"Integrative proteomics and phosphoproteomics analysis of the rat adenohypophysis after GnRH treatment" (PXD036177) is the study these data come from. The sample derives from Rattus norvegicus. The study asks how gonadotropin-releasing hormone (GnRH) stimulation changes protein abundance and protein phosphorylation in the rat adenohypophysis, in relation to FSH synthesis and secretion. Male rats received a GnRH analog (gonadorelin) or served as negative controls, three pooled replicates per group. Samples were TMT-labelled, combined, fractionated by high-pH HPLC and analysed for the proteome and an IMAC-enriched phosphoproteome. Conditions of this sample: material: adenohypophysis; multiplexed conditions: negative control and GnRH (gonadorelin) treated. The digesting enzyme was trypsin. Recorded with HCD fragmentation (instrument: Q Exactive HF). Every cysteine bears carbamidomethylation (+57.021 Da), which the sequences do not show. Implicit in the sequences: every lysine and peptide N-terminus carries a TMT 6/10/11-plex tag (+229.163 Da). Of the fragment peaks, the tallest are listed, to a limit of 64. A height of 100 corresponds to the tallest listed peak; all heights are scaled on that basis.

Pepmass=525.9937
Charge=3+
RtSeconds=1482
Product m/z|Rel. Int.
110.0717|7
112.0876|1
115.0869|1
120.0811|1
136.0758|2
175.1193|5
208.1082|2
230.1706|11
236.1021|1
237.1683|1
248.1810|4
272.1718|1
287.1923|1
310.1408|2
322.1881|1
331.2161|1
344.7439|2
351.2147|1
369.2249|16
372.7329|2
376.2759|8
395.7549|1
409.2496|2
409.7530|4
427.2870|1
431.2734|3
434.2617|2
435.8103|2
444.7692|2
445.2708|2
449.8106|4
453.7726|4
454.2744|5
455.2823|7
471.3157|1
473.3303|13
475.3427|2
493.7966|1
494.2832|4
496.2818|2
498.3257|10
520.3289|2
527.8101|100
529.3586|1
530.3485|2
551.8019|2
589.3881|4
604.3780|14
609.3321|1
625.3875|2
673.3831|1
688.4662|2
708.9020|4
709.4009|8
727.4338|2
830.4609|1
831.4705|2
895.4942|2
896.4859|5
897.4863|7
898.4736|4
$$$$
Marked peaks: y1 at 175.1193, y2 at 272.1718, y3 at 369.2249, b1 at 331.2161, b2++ at 344.7439, b4++ at 449.8106, b7++ at 604.3780, y3-H2O at 351.2147, immonium R-NH3 at 112.0876, intact tag at 230.1706
Proposed peptide: TKPLPPDPPR (fairly high, 90%)
Modifications: only the fixed ones; Explained intensity: 18%; Backbone bonds with an ion: 6 of 9; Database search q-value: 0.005; Observed mass: 1574.959 Da